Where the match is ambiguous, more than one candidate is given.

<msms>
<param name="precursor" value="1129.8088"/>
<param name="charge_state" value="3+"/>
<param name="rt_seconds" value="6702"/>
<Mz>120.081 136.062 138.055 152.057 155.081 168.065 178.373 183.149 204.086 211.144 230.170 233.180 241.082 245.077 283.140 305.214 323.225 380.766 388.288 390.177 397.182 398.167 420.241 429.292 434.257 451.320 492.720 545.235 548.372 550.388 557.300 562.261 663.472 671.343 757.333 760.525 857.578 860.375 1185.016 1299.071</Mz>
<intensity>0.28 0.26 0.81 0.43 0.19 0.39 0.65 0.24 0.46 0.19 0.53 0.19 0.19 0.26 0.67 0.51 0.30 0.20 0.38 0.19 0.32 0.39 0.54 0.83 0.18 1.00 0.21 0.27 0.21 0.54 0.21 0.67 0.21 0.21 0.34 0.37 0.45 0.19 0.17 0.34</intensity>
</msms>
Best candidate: [+304.2071]-DHNS[+79.9663]EDEDEDK[+304.2071]YADDIDMPGQNF [good]
Modifications: a TMTpro tag on the N-terminus, phosphorylation on S4 and a TMTpro tag on K11 | Formula: C126[13C]14H206N31[15N]4O58PS | Calculated monoisotopic mass: 3386.4055 Da | Precursor mass error: -0.3 ppm | Bonds covered: 4 of 22 | Protein: Pre-mRNA-splicing factor SLU7 (Slu7, Q8BHJ9) | Location: 232-254 | Organism: Mus musculus | Order not shown by the fragments: S4-M18, P19-F23
Marked peaks: 120.081: Imm-F, 305.214: cleaved tag, 390.177: y3-H2O, 420.241: b1, 492.720: b6-H3PO4(2+), 545.235: y5-NH3, 557.300: b2, 562.261: y5, 671.343: b3, 1185.016: b15-H3PO4(2+), 1299.071: b17-H3PO4(2+)

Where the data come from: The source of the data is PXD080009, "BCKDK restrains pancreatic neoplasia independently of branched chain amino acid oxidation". The sample material stems from Mus musculus. Sample details: material: pancreas tissue; extract: phosphopeptide enrichment (Fe-NTA). The sample was digested using trypsin. Peptides were fragmented with HCD and the spectra were recorded on Orbitrap Fusion Lumos.